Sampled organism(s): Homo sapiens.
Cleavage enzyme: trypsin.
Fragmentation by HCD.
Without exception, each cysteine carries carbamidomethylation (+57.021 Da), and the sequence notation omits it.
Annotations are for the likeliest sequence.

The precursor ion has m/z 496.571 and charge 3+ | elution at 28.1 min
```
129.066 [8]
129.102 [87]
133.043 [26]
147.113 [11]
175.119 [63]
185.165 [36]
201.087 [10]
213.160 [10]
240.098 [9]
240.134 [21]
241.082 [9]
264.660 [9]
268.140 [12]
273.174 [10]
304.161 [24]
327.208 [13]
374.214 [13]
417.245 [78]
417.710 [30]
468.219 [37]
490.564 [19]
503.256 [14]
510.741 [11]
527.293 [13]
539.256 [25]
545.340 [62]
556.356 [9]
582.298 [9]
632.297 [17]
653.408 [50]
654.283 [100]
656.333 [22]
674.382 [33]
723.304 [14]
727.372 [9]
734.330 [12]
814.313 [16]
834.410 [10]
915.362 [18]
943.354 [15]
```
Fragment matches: 175.119 is y1 +R; 304.161 is y2 +E; 417.245 is y3 +L; 545.340 is y4 +K; 273.174 is y4 2+; 674.382 is y5 +E; 834.410 is y6 +C; 417.710 is y6 2+; 510.741 is y8 2+ +AD; 268.140 is b2 +[Gln->pyro-Glu]-QR; 468.219 is b4 +AE; 539.256 is b5 +A; 654.283 is b6 +D; 814.313 is b7 +C; 943.354 is b8 +E; 264.660 is y4-NH3 2+; 915.362 is a8; 490.564 is precursor-H2O 3+; 201.087 is int AE; 133.043 is imm. C(cam)
Candidate: [Gln->pyro-Glu]-QRAEADCEKLER (confidence 99%)
PTMs: cyclisation to pyroglutamate on the N-terminus
Monoisotopic mass: 1486.6834 Da
Cleavages seen: 9 of 11
Measured neutral mass: 1486.691 Da